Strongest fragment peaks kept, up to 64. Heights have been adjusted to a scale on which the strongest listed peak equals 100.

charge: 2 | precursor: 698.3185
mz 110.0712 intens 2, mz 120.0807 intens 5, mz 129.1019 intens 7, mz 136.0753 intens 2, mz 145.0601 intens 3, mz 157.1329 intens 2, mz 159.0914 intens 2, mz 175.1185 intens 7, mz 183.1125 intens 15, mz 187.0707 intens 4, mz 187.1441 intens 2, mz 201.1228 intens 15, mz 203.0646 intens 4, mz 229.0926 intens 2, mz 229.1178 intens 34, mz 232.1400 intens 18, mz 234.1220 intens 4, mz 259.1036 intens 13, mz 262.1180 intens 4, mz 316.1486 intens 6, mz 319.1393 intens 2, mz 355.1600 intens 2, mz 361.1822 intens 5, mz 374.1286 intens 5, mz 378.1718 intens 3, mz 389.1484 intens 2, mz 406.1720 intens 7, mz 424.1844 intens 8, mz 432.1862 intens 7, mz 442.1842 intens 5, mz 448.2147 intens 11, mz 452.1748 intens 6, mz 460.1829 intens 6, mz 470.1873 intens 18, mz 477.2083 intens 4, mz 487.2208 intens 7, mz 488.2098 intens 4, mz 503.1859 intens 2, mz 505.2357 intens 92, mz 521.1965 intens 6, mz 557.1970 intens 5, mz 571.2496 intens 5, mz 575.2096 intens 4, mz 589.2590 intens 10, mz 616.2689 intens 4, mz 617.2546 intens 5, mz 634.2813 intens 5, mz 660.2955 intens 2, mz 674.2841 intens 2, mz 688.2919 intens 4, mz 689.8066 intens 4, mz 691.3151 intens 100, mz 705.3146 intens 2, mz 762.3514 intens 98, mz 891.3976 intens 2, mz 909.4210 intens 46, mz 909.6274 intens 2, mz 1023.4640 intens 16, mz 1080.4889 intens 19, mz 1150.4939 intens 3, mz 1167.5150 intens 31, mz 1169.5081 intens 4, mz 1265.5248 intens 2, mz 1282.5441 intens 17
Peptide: LDSGNFAWGSEGR
How sure: 99%
Mods: none
Precursor mass error: +0.7 ppm
Share of listed intensity explained: 85%
Backbone bonds with an ion: 12 of 12
Protein: 40S ribosomal protein S8 (100117715, A0A7M7G4N5)
Protein positions: 60-72
Neutral mass: 1394.622 Da
Order not fixed by the main ion series: none
Fragment annotation: 691.3151 = y6, 762.3514 = y7, 505.2357 = y5, 909.4210 = y8, 229.1178 = b2, 1167.5150 = y11, 1080.4889 = y10, 470.1873 = b5-17, 232.1400 = y2, 1282.5441 = y12, 1023.4640 = y9, 201.1228 = a2, 259.1036 = internal-SGN, 448.2147 = y4, 406.1720 = internal-SGNF, 175.1185 = y1, 460.1829 = internal-WGSE, 316.1486 = b3, 617.2546 = b6-17, 120.0807 = imm(F), 361.1822 = y3, 374.1286 = internal-DSGN, 634.2813 = b6, 688.2919 = b7-17, 203.0646 = internal-DS, 262.1180 = internal-NF, 488.2098 = y5-17, 187.0707 = internal-EG, 689.8066 = precursor-17^2+, 616.2689 = b6-18, 234.1220 = internal-NF-28, 145.0601 = internal-SG, 1150.4939 = y11-17, 705.3146 = b7, 674.2841 = y6-17, 159.0914 = imm(W), 319.1393 = internal-GNF, 891.3976 = b8, 1265.5248 = y12-17, 355.1600 = b4-18

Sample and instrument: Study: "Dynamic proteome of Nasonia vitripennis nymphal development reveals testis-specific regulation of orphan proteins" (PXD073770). Species: Nasonia vitripennis. The digest was prepared with trypsin. Recorded on Q Exactive HF.